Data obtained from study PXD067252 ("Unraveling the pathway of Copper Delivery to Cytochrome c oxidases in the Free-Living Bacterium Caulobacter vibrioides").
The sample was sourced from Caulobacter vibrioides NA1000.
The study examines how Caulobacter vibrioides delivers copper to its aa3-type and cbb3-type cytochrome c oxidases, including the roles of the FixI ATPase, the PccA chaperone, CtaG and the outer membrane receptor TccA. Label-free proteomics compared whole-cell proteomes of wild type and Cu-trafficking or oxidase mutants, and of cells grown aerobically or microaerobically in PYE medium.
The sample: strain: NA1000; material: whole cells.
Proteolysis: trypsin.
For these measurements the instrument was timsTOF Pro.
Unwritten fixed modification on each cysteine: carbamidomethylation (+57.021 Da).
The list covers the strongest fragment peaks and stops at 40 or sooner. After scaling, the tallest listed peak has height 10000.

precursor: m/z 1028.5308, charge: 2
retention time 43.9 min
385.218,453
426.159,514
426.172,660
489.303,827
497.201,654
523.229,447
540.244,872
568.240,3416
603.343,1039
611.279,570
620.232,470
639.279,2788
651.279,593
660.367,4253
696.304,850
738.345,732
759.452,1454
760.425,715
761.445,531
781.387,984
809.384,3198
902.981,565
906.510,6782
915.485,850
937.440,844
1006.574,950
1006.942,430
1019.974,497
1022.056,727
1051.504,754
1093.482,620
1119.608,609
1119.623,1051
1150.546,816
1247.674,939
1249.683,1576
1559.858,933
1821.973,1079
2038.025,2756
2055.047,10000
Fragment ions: y5 (489.303); y6 (603.343); y7 (660.367); y9 (906.510); y11 (1119.623); y12 (1247.674); y16 (1559.858); y18 (1821.973); b4 (497.201); b5 (568.240); b6 (639.279); b7 (696.304); b8 (809.384); b9 (937.440); b10 (1051.504); b11 (1150.546); y18-NH3 2+ (902.981); a5 (540.244); a6 (611.279); a8 (781.387)
Candidate peptides:
- AYFDAAGLQNVFVGNSALAK (0.99)
Calculated monoisotopic mass: 2055.0425 Da
Precursor error: +2.2 ppm
Bonds covered: 12 of 19
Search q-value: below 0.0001
Species: Caulobacter vibrioides
Residues whose order the peaks leave open: A1-Y2, F3-D4, F12-V13, S16-K20